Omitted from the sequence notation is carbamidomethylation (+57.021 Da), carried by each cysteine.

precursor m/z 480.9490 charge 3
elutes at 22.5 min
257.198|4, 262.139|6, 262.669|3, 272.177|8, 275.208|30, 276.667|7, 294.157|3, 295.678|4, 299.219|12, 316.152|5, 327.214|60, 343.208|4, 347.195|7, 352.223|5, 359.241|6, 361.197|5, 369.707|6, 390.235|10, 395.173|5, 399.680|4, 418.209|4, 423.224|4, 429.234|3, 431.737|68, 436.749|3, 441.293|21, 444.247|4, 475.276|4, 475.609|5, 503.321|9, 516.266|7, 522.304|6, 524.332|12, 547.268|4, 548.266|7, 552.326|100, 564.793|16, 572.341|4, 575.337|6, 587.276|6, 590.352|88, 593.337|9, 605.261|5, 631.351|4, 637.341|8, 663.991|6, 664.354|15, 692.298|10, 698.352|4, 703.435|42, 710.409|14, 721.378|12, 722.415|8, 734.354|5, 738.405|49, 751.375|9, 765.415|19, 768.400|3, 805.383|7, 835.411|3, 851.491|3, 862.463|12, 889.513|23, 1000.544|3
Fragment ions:
| m/z | ion |
|---|---|
| 275.21 | y2+ +KK |
| 390.24 | y3+ +D |
| 503.32 | y4+ +L |
| 590.35 | y5+ +S |
| 295.68 | y5++ |
| 703.44 | y6+ +I |
| 352.22 | y6++ |
| 889.51 | y7+ +W |
| 327.21 | b3+ +RGI |
| 552.33 | b5+ +PQ |
| 276.67 | b5++ |
| 738.41 | b6+ +W |
| 369.71 | b6++ |
| 851.49 | b7+ +I |
| 257.20 | y2-H2O+ |
| 572.34 | y5-H2O+ |
| 436.75 | y7-NH3++ |
| 1000.54 | y8-NH3+ |
| 721.38 | b6-NH3+ |
| 361.20 | b6-NH3++ |
| 299.22 | a3+ |
| 524.33 | a5+ |
| 710.41 | a6+ |
| 475.28 | precursor-NH3+++ |
| 316.15 | int. SLD |
| 429.23 | int. ISLD |
| 444.25 | int. SLDK |
| 475.61 | precursor-NH3+++ iso1 |
Top hit: RGIPQWISLDKK
Chance of being right: 99%
Also possible: none
Modifications: none | Calculated monoisotopic mass: 1439.8249 Da | Bonds covered: 7 of 11 | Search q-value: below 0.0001 | Residues whose order the peaks leave open: R1-I3, P4-Q5
Looks chimeric with: GVHVVTVNDYLAR/3 at m/z 481.60, with b3+ 294.16, y3+ 359.24, y4+ 522.30, b6+ 593.34, y6+ 751.38

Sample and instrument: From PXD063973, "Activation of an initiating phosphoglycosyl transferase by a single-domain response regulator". The specimen is from Myxococcus xanthus DK 1622. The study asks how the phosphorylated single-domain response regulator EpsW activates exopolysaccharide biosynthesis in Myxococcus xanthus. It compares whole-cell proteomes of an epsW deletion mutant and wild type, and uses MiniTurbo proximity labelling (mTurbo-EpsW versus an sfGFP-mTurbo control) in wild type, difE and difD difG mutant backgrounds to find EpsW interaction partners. Conditions of this sample: strain: DK1622 background; material: cells. The proteins underwent trypsin digestion. MS2 spectra: HCD, acquired on Orbitrap Exploris 480.